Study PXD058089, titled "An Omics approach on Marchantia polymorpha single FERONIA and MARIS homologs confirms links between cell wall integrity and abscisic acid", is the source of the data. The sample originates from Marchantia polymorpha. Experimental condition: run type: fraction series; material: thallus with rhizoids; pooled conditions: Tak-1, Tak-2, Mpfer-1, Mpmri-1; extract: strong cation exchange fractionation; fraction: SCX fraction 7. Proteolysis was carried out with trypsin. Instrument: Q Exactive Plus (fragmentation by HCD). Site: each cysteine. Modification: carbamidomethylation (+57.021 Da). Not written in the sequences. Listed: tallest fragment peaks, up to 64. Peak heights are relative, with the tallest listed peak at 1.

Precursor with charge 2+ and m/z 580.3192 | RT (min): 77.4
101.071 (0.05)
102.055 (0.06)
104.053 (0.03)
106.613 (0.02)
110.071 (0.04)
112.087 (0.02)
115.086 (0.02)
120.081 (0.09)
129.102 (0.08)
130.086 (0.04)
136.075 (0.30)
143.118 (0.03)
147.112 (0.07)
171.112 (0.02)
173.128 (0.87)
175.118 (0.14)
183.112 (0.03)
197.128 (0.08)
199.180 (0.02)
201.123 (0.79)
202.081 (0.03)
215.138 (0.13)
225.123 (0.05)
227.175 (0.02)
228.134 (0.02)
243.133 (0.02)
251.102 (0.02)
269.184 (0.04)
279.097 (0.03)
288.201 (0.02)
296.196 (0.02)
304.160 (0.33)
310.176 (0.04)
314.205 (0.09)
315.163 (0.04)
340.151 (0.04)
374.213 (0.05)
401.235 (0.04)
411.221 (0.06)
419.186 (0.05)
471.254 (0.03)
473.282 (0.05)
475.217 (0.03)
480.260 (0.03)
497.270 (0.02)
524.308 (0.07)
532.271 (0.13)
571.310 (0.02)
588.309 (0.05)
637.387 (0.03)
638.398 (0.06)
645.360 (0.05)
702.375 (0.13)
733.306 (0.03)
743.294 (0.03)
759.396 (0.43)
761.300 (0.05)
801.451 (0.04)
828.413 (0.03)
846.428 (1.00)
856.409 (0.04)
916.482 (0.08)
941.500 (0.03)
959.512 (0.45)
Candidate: SLLSGGILDER (very high, 99%)
Molecular formula: C49H86N14O18 | Calculated monoisotopic mass: 1158.6245 Da | Error: -0.5 ppm | Matched intensity: 72% | Bonds covered: 9 of 10 | Precursor neutral mass: 1158.624 Da
Labelled peaks: y8 846.428; a2 173.128; b2 201.123; y9 959.512; y7 759.396; y2 304.160; y1 175.118; y6 702.375; y4 532.271; b3 314.205; imm(E) 102.055; y3 419.186; y5 645.360; b4 401.235; internal-LSGG 315.163; y9-H2O 941.500; b2-H2O 183.112; y8-H2O 828.413; internal-SGG 202.081; y9²⁺ 480.260; internal-GI-CO 143.118; y9-H2O²⁺ 471.254; b3-H2O 296.196; prec-H2O²⁺ 571.310; internal-LL 227.175; imm(R-NH3) 112.087; internal-LL-CO 199.180; internal-GI 171.112; b6-H2O 497.270; internal-GGI 228.134